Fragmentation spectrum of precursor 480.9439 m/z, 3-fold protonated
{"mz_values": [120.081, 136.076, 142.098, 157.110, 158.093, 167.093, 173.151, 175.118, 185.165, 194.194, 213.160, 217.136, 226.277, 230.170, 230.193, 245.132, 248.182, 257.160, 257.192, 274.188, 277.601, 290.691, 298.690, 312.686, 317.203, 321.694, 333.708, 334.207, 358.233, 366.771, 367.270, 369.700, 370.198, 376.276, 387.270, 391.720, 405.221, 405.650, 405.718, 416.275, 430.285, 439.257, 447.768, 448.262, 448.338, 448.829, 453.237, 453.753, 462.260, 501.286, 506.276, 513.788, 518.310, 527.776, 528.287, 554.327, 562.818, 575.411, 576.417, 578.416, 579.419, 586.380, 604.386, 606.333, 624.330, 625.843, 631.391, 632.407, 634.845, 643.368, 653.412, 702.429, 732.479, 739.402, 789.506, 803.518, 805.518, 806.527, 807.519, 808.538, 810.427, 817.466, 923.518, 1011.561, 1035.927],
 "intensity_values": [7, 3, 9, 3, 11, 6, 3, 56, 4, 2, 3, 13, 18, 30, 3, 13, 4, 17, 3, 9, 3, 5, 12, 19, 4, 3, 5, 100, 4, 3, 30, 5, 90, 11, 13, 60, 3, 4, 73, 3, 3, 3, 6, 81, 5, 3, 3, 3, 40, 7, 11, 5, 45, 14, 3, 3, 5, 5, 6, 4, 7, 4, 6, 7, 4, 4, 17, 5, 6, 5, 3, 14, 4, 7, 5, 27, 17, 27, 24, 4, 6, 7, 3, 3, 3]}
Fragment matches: 175.118 y1, 274.188 y2, 387.270 y3, 518.310 y4, 631.391 y5, 702.429 y6, 817.466 y7, 506.276 y8²⁺, 562.818 y9²⁺, 317.203 b1, 430.285 b2, 312.686 b3²⁺, 739.402 b4, 370.198 b4²⁺, 810.427 b5, 405.718 b5²⁺, 923.518 b6, 462.260 b6²⁺, 527.776 b7²⁺, 158.093 y1-NH3, 257.160 y2-NH3, 501.286 y4-NH3, 185.165 int IV-CO, 213.160 int IV, 217.136 int IM-CO, 245.132 int IM, 230.170 cleaved tag
Sequence: [TMT6plex]-SLH[Carbamidomethyl]DAIMIVR, probability 90%
PTMs: a TMT 6/10/11-plex tag on the N-terminus and carbamidomethylation on H3; Elemental formula: C60[13C]4H110N17[15N]O17S; Share of listed intensity explained: 47%; Cleavages seen: 9 of 9; Source protein: T-complex protein 1 subunit eta (CCT7, Q99832); Position in protein: 388-397; Protein's organism: Homo sapiens; Measured neutral mass: 1439.810 Da; Order not shown by the fragments: none

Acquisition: The biological material was derived from Homo sapiens. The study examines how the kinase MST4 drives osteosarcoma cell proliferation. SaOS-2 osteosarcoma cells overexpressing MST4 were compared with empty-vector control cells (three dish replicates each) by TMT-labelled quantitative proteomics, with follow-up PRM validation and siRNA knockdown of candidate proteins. Sample conditions: strain: SaOS-2; material: osteosarcoma cells; tmt mix: MST4 overexpression and empty vector control, three replicates each. Digestion: trypsin. Data were collected with HCD fragmentation on Orbitrap Fusion.